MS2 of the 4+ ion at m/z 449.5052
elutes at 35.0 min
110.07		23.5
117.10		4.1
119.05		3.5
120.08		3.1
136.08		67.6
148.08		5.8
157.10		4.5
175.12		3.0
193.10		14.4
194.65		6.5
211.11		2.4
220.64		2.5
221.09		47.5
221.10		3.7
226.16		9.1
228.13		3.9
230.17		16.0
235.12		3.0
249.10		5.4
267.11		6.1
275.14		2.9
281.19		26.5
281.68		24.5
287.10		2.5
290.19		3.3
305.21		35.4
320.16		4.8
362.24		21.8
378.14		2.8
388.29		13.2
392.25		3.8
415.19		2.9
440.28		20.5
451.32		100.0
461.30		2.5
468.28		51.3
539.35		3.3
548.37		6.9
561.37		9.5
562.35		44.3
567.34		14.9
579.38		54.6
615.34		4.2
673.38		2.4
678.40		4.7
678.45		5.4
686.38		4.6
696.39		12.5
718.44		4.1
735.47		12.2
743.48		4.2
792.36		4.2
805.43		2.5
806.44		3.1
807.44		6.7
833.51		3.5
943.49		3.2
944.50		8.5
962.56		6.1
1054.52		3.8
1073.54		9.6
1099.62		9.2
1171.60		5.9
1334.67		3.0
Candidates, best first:
1) (tmtpro)-YVEHEERPK(tmtpro) (99%)
Molecular formula: C68[13C]14H129N17[15N]4O23 | Intensity explained: 47% | Source protein: Heat shock 70 kDa protein 4L (Hspa4l, P48722) | Residues: 692-700 | Taxon: Mus musculus | Precursor neutral mass: 1793.992 Da
Labelled peaks:
mz,ion
110.07,Imm-H
136.08,Imm-Y
226.16,y1²⁺
249.10,internal EH-H2O
267.11,internal EH
305.21,cleaved tag
415.19,internal EER
440.28,a1
451.32,y1
468.28,b1
539.35,a2
548.37,y2
567.34,b2
696.39,b3
833.51,y4
962.56,y5
1099.62,y6

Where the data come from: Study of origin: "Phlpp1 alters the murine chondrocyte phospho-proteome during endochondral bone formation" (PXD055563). The biological source of the sample is Mus musculus. Conditions of this sample: material: chondrocytes; extract: total protein (unenriched); fraction: 10. Peptides were produced with trypsin as the protease. Recorded on Orbitrap Fusion Lumos.